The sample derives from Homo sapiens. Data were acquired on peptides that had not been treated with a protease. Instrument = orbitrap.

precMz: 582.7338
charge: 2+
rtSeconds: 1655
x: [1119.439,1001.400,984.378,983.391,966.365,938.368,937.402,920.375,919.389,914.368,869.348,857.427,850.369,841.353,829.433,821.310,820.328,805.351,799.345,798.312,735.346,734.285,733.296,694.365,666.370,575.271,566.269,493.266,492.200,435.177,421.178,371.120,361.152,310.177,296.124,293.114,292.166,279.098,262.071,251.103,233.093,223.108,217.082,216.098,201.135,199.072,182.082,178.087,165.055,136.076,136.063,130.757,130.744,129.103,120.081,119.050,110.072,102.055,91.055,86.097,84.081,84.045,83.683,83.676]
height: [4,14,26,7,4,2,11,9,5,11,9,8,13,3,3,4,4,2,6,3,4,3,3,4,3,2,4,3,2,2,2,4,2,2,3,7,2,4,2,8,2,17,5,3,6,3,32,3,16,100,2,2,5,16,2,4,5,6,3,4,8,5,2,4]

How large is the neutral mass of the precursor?
Taking the proton mass 1.00728 off the m/z and then multiplying by 2 gives 1163.453 Da.

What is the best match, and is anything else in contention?
YSDM[Oxidation]REANY (confidence 99%)

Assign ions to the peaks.
84.045: imm. E-H2O | 102.055: imm. E | 136.076: imm. Y | 182.082: y1 | 223.108: a2 | 233.093: b2-H2O | 251.103: b2 | 279.098: y2-NH3 | 296.124: y2 | 435.177: b7++ | 492.200: b8++ | 735.346: y6-CH4SO | 798.312: b6 | 799.345: y6 | 805.351: b7-CH4SO | 841.353: a7 | 850.369: y7-CH4SO | 869.348: b7 | 914.368: y7 | 919.389: b8-CH4SO | 937.402: y8-CH4SO | 966.365: b8-NH3 | 983.391: b8 | 984.378: y8-NH3 | 1001.400: y8

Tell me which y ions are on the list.
y1, y2, y6, y7 and y8.

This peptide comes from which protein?
Serum amyloid A-1 protein (SAA1, P0DJI8), residues 39 to 47; it is shared, with other genes numbering 1.